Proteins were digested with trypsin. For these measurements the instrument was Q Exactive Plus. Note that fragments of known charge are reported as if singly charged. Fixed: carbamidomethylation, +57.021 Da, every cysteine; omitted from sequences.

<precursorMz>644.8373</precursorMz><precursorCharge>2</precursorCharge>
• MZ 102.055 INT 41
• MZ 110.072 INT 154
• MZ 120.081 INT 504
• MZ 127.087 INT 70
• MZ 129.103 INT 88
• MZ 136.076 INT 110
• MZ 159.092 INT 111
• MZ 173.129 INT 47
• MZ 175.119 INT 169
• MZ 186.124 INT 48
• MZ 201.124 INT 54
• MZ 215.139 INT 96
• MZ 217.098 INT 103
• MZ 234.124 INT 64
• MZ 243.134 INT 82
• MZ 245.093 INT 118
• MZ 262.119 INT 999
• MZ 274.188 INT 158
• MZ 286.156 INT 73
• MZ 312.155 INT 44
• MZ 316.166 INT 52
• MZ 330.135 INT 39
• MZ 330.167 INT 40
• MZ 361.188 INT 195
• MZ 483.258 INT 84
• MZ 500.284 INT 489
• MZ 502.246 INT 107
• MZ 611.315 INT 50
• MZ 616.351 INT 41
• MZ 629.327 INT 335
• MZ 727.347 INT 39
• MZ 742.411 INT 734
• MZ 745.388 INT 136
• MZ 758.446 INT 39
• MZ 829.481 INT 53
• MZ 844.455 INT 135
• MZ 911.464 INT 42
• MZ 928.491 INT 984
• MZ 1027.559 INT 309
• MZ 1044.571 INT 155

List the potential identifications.
FNVWLEPEVR (near certain, 99%)

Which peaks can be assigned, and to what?
imm E 102.055; imm F 120.081; imm W 159.092; y1 175.119; int LE-28 215.139; a2 234.124; int LE 243.134; b2-17 245.093; b2 262.119; y2 274.188; int VW 286.156; b3 361.188; y4-17 483.258; y4 500.284; y5-18 611.315; y5 629.327; y6 742.411; y7-17 911.464; y7 928.491; y8 1027.559

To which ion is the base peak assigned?
For m/z 262.119, the assignment is b2: the first 2 residues (FN), charge 1+.

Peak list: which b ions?
b2 and b3.

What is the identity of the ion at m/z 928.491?
Identity of m/z 928.491: y7 - the last 7 residues (WLEPEVR), charge 1+.